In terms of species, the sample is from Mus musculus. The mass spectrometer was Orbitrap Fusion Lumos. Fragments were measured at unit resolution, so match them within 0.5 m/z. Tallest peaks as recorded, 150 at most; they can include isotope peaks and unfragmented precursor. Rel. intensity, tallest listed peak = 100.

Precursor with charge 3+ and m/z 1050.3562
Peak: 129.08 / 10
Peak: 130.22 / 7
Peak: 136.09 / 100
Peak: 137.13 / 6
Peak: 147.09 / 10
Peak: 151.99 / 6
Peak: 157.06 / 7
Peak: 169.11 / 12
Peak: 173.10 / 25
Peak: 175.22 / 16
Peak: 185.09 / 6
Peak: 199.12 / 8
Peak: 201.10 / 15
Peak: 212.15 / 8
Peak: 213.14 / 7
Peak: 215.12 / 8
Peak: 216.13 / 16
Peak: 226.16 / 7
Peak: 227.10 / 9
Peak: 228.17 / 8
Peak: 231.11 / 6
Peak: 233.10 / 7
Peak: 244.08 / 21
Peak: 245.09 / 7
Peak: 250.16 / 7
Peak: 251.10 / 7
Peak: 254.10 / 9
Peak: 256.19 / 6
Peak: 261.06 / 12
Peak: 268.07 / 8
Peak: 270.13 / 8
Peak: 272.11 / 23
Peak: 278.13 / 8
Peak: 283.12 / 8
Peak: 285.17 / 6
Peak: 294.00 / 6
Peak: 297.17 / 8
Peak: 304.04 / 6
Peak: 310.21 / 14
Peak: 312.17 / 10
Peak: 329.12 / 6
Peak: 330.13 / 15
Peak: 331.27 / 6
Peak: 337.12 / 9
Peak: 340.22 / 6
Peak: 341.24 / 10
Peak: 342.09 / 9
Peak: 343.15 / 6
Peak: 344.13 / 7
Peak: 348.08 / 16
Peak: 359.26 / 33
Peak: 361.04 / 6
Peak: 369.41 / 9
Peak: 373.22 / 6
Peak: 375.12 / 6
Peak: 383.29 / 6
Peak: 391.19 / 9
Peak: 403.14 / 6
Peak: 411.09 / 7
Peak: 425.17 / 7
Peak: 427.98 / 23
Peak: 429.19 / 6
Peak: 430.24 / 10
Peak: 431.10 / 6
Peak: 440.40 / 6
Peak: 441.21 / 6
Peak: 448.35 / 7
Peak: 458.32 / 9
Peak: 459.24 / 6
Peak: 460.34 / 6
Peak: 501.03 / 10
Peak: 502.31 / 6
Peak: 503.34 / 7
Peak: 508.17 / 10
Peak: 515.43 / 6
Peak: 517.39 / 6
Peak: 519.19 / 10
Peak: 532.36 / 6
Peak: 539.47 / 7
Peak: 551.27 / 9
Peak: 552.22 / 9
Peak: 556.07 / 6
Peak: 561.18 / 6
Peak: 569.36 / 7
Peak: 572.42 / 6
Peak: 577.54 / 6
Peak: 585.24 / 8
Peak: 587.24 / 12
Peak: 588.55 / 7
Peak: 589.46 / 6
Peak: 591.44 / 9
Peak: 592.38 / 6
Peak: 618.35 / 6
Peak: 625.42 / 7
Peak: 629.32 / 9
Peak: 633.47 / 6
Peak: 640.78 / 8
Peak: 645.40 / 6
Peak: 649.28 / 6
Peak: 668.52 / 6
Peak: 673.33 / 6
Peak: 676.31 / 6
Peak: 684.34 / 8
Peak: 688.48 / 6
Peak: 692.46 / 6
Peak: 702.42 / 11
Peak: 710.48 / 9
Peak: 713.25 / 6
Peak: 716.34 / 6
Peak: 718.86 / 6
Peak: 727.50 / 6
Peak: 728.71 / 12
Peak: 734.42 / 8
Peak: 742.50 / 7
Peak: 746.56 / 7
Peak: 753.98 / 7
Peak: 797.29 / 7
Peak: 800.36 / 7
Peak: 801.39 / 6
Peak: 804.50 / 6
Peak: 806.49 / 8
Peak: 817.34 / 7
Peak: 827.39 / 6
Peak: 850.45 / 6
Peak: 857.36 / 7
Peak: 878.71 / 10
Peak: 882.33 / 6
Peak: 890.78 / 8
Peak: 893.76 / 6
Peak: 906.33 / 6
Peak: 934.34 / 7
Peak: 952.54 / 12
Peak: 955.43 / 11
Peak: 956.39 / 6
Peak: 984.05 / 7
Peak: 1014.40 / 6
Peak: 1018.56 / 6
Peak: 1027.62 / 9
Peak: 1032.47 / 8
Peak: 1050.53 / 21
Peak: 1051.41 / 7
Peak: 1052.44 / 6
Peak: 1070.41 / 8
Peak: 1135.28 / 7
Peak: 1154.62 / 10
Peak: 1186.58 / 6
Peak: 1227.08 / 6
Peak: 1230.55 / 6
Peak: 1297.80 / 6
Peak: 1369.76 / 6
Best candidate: not identified
Observed mass: 3148.047 Da